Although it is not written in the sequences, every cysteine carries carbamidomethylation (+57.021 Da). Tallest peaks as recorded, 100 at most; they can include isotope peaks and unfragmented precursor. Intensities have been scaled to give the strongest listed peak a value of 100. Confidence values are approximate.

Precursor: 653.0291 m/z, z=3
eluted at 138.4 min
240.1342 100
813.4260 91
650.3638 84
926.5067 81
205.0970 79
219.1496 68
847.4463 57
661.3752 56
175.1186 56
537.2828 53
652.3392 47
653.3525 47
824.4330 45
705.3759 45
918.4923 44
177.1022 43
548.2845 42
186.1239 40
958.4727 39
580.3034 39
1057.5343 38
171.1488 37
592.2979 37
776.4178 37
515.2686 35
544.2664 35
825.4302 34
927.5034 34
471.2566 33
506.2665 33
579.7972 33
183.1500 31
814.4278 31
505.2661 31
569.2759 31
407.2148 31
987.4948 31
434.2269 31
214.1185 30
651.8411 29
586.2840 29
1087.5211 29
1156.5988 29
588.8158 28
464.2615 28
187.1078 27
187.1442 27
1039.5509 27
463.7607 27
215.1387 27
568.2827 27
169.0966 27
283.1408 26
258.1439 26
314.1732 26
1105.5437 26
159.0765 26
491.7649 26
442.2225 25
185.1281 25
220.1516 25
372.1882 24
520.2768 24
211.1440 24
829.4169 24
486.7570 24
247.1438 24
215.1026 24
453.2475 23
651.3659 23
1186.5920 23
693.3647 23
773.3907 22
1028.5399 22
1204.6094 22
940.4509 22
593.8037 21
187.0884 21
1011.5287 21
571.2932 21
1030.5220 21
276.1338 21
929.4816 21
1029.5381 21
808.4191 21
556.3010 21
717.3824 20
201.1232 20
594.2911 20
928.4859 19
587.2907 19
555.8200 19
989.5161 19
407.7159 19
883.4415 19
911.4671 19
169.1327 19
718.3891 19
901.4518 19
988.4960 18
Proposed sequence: HGITQIYLLAAALSATGEK
Assignment confidence: firm
Mods: none
Monoisotopic mass: 1956.0680 Da
Error: -1.3 ppm
Share of listed intensity explained: 28%
Protein's organism: Cupriavidus metallidurans
Precursor neutral mass: 1956.065 Da
Residues the ladder does not order: H1-Q5, T16-K19
Explained peaks:
- y4, 434.23
- y5, 505.27
- y6, 592.30
- y7, 705.38
- y8, 776.42
- y9, 847.45
- y10, 918.49
- b5, 537.28
- b6, 650.36
- b7, 813.43
- b7^2+, 407.21
- b8, 926.51
- b8^2+, 463.76
- b10^2+, 555.82
- y2-H2O, 258.14
- y10-NH3, 901.45
- internal-AAA, 214.12
- internal-TQIY, 506.27
- b7^2+ 13C, 407.72
- b8^2+ 13C, 464.26
- b6 13C, 651.37
- b7 13C, 814.43
- b8 13C, 927.50

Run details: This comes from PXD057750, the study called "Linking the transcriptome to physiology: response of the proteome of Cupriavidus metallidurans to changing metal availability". The analysed material came from Cupriavidus metallidurans CH34. Sample conditions: medium: Tris-buffered mineral salt medium with sodium gluconate. Protease for the digest: trypsin. Instrument: Orbitrap Exploris 480; fragmentation: HCD.